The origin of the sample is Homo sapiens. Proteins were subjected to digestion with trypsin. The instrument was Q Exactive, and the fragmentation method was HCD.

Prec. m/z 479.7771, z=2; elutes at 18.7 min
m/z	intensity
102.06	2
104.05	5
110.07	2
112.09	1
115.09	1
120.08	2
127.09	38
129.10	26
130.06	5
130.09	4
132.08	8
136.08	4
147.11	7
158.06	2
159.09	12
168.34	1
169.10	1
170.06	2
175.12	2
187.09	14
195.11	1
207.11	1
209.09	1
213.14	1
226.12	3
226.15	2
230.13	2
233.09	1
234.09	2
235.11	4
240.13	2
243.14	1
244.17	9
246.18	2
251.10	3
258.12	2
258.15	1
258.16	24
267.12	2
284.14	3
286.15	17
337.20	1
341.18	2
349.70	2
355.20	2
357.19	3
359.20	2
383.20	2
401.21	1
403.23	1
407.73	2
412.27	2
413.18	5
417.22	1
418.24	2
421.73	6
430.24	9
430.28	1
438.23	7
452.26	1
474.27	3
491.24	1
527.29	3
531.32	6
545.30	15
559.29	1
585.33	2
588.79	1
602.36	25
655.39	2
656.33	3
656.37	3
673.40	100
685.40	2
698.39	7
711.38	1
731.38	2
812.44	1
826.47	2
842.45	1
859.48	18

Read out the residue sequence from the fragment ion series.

The 2+ precursor ion, m/z 479.7771, has neutral mass 957.540 Da.

For the y series, read from the C-terminus and start from water plus a proton (19.018):
y1 147.11: +128.09 = K
y3 418.24: +271.13 = a gap (could be D + R, in either order)
y4 531.32: +113.08 = L/I
y5 602.36: +71.04 = A
y6 673.40: +71.04 = A
y7 859.48: +186.08 = W
Beyond the last y ion, up to the whole peptide (MH+): 99.07 = V

b ladder as read from the N-terminus, with a proton (1.007) as the base:
b2 286.15: +285.14 = a gap (could be E + R, or V + W, in either order)
b3 357.19: +71.04 = A
b ion 812.44: +455.25 = a gap, left open
(MH+ - H2O) less the final b ion: 128.10 = K

Result: VWAAL[271.13]K, incomplete where a mass is shown. Mass does not tell L from I, so L stands for either.

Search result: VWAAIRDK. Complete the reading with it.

The gap of 271.13 is RD, calculated 271.128.
Whole peptide: calculated 957.540 Da, measured 957.540.

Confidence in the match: very strong
Fragment annotation:
mz,ion
112.09,immonium R-NH3
129.10,y1-H2O+
130.09,y1-NH3+
147.11,y1+
159.09,immonium W
230.13,int. WA-CO
258.12,int. WA
258.16,a2+
286.15,b2+
337.20,y6++
357.19,b3+
401.21,y3-NH3+
412.27,int. AAIR
418.24,y3+
421.73,y7-NH3++
430.24,y7++
531.32,y4+
585.33,y5-NH3+
602.36,y5+
655.39,y6-H2O+
656.37,y6-NH3+
673.40,y6+
812.44,b7+
842.45,y7-NH3+
859.48,y7+